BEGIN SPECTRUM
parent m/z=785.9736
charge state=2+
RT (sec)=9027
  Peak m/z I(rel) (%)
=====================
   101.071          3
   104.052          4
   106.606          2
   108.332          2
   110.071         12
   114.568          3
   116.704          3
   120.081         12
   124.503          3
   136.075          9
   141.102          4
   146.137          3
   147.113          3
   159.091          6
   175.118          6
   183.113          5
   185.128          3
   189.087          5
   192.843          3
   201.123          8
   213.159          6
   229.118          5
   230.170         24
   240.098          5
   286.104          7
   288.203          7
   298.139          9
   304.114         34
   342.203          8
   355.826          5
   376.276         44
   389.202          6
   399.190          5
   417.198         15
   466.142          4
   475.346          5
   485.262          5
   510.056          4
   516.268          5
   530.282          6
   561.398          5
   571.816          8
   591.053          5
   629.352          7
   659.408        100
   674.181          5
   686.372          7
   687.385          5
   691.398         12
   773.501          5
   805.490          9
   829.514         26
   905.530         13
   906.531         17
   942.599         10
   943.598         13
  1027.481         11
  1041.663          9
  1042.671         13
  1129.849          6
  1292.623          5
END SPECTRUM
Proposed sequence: TSDLIVLGLPWK[+229.1629] (secure)
Modifications: a TMT 6/10/11-plex tag on K12 | Intensity explained: 55% | Bond coverage: 8 of 11 | Protein: TAR DNA-binding protein 43 (TARDBP, A0ABI8AKF2) | Protein's organism: Felis catus | Observed mass: 1569.933 Da
Peak assignments: y1+ 376.28; y3+ 659.41; y5+ 829.51; y6+ 942.60; y7+ 1041.66; b2+ 189.09; b3+ 304.11; b4+ 417.20; b5+ 530.28; b6+ 629.35; b3-H2O+ 286.10; b4-H2O+ 399.19; a4+ 389.20; internal DL-CO 201.12; internal IV 213.16; internal DL 229.12; internal DLI 342.20; immonium W 159.09; cleaved tag 230.17

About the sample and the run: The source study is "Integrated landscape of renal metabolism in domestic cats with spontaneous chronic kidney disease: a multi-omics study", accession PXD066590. The material is from Felis catus. Enzyme used for proteolysis: trypsin. The mass spectrometer used for acquisition was Orbitrap Fusion Lumos.